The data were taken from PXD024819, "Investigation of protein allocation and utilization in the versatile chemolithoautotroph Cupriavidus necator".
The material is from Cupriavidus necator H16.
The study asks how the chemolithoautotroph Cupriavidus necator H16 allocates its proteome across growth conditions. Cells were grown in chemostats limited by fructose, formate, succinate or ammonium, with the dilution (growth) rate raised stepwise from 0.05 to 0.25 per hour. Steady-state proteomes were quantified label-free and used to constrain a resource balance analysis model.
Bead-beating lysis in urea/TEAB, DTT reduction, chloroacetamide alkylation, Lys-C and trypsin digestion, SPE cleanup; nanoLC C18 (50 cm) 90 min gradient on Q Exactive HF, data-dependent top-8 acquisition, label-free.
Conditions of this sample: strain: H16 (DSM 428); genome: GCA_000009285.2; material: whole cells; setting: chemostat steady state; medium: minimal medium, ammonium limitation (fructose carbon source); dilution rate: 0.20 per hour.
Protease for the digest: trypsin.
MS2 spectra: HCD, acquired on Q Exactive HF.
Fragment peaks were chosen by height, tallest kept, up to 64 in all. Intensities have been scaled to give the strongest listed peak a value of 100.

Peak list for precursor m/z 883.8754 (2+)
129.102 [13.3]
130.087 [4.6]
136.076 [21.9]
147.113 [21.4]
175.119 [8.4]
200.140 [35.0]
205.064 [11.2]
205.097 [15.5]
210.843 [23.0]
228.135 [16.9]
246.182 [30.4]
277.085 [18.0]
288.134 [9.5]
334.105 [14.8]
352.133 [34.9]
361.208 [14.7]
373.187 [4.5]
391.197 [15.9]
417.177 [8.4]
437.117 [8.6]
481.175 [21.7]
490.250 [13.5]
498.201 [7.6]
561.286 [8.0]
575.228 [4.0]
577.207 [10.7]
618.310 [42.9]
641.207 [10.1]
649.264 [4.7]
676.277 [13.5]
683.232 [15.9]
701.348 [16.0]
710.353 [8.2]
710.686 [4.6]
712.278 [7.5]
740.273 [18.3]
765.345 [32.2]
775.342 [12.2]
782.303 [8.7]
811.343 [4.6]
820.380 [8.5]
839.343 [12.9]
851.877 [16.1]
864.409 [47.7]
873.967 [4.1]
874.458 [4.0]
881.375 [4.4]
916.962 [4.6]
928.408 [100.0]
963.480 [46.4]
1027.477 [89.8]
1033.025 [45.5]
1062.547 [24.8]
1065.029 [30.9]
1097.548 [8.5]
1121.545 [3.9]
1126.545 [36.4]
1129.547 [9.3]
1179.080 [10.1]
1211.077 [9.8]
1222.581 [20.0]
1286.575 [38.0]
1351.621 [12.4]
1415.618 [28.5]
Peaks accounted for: y1 147.113 | y2 246.182 | y3 361.208 | y4 490.250 | y5 561.286 | y6 618.310 | y7 765.345 | y8 928.408 | y9 1027.477 | y10 1126.545 | y11 1286.575 | y12 1415.618 | b2 205.097 | b3 352.133 | b4 481.175 | b5 641.207 | b6 740.273 | b7 839.343 | y1-H2O 129.102 | y1-NH3 130.087 | y7-CH4SO 701.348 | y8-CH4SO 864.409 | y9-CH4SO 963.480 | y10-CH4SO 1062.547 | y11-CH4SO 1222.581 | y12-CH4SO 1351.621 | b3-CH4SO 288.134 | b4-CH4SO 417.177 | b5-CH4SO 577.207 | b6-CH4SO 676.277 | b7-CH4SO 775.342 | a6 712.278 | a7 811.343 | precursor-CH4SO^2 851.877 | int. GM(+15.99) 205.064 | int. M(+15.99)E 277.085 | int. GM(+15.99)E 334.105 | int. M(+15.99)EC(+57.02) 437.117 | imm. Y 136.076
Suggested sequence: FGM(+15.99)EC(+57.02)VVYM(+15.99)GAEDVK, probability 99%
Chemical formula: C75H115N17O26S3 | Precursor error: +0.1 ppm | Share of listed intensity explained: 75% | Cleavages seen: 13 of 14 | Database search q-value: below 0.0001 | Protein match: Tryptophan synthase beta chain (trpB, Q0K8H5) | Protein positions: 129-143 | Protein's organism: Cupriavidus necator | Measured neutral mass: 1765.736 Da